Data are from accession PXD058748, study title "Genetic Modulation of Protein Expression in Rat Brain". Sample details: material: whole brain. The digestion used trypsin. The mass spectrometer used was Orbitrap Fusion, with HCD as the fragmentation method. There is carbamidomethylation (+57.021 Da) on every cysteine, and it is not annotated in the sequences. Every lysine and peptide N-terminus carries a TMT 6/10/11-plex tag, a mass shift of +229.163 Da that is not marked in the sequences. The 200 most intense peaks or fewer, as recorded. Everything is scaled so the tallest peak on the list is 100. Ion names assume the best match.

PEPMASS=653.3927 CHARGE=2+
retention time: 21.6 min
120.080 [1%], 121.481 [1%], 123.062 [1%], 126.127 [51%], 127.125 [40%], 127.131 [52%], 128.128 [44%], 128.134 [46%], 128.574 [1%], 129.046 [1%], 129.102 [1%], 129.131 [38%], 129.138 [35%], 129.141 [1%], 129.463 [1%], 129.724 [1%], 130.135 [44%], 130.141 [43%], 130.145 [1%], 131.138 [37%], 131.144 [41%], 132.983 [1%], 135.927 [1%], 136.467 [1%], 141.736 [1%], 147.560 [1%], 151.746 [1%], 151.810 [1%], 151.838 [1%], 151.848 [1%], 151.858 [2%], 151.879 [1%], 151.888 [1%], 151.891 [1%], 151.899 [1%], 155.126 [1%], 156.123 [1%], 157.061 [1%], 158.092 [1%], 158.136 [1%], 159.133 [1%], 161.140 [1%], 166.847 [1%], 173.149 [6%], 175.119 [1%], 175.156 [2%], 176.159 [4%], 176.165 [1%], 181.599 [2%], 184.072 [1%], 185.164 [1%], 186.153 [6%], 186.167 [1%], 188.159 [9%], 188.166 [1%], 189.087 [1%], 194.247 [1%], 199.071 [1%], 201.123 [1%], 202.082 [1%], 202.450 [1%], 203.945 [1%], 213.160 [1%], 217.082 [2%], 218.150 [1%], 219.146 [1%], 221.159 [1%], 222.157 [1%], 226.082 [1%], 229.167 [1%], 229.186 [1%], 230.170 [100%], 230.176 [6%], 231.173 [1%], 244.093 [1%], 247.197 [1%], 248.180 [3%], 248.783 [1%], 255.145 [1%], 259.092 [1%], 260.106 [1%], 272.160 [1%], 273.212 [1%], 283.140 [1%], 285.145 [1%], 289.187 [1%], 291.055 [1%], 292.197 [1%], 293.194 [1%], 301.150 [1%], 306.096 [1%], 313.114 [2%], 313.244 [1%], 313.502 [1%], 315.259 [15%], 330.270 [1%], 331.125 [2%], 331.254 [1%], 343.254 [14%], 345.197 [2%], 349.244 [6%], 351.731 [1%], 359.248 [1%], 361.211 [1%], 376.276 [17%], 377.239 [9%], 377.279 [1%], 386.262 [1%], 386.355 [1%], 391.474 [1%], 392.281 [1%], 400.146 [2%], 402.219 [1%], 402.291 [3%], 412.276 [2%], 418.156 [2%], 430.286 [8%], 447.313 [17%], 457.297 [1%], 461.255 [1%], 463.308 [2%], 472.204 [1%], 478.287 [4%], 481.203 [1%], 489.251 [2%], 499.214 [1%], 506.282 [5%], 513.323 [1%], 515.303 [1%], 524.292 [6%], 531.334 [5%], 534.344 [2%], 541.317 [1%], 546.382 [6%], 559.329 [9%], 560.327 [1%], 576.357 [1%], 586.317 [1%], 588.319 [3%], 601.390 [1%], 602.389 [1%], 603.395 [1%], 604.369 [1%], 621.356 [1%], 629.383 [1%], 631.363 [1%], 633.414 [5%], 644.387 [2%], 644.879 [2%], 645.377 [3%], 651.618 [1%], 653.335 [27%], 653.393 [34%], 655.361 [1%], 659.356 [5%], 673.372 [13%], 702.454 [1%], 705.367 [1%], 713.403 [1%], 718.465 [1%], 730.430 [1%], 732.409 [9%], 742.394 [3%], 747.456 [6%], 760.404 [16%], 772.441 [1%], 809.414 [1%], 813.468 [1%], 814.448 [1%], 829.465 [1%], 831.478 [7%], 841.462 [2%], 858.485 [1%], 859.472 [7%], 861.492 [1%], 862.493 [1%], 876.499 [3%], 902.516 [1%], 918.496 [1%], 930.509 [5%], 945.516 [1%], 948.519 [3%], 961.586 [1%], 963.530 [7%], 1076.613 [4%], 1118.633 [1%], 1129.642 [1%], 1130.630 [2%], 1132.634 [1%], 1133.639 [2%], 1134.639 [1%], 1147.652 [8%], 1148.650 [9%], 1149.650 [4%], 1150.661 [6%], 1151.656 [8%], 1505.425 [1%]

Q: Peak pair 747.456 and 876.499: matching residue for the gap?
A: Peak-to-peak difference 129.043; matches glutamate (E), residue mass 129.043.

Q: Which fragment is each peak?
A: y1 376.28, y2 447.31, y3 546.38, y4 633.41, y5 747.46, y6 876.50, y7 963.53, b1 343.25, b2 430.29, b3 559.33, b4 673.37, b5 760.40, b6 859.47, b7 930.51, y1-NH3 359.25, y5-NH3 730.43, y6-H2O 858.49, y7-H2O 945.52, b2-H2O 412.28, b3-H2O 541.32, b4-H2O 655.36, b5-H2O 742.39, b6-H2O 841.46, a1 315.26, a2 402.29, a3 531.33, a4 645.38, a5 732.41, a6 831.48, a7 902.52, precursor-H2O++ 644.39, precursor-NH3++ 644.88, precursor++ 653.39, internal NSV-H2O 283.14, internal NSV 301.15, internal SEN-H2O 313.11, internal SEN 331.13, internal SENS 418.16, cleaved tag 230.17, tag reporter 126.13, tag reporter 127.13, tag reporter 127.13, tag reporter 128.13, tag reporter 128.13, tag reporter 129.13, tag reporter 129.14, tag reporter 129.14, tag reporter 130.14, tag reporter 130.14, tag reporter 130.15, tag reporter 131.14, tag reporter 131.14, cleaved tag isotope 231.17, y1 isotope 377.28

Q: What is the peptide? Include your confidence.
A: LSENSVAK (99%)

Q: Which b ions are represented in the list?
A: b1, b2, b3, b4, b5, b6 and b7.